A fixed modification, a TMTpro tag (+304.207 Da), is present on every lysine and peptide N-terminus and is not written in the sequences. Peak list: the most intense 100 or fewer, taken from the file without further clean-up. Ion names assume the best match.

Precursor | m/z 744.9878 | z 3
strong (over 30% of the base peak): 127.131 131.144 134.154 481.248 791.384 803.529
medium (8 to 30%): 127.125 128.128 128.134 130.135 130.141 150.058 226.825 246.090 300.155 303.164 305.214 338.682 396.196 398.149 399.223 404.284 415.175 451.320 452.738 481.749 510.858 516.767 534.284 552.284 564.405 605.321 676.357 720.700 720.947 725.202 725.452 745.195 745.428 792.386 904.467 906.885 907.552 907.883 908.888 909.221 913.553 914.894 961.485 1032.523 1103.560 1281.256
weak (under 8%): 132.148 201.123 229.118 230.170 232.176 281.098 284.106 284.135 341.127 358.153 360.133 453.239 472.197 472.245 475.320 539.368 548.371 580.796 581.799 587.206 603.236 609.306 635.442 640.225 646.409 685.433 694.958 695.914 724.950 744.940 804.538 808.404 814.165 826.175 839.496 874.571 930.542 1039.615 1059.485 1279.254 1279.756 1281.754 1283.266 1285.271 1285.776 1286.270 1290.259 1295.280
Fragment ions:
tag reporter: 127.13
tag reporter: 127.13
tag reporter: 128.13
tag reporter: 128.13
tag reporter: 130.14
tag reporter: 130.14
tag reporter: 131.14
tag reporter: 132.15
tag reporter: 134.15
y1: 150.06
GGM internal: 246.09
y2: 281.10
ADL internal: 300.16
cleaved tag: 305.21
b2: 534.28
b3: 605.32
y7: 640.23
b4: 676.36
b5: 791.38
b5 13C: 792.39
b6: 904.47
b7: 961.49
b8: 1032.52
b9: 1103.56
Potential peptides:
1) NDAADLGAAGGMGGMGGMGGMM	99%
Modifications: only the fixed ones
Theoretical neutral mass: 2231.9426 Da
Precursor mass error: -0.5 ppm
Explained intensity: 42%
Bonds covered: 11 of 21
Measured neutral mass: 2231.942 Da
Stretches of unproven order: N1-D2, G10-M15, G16-G20

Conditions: Digest: trypsin. Mass spectrometer used: Orbitrap Fusion Lumos.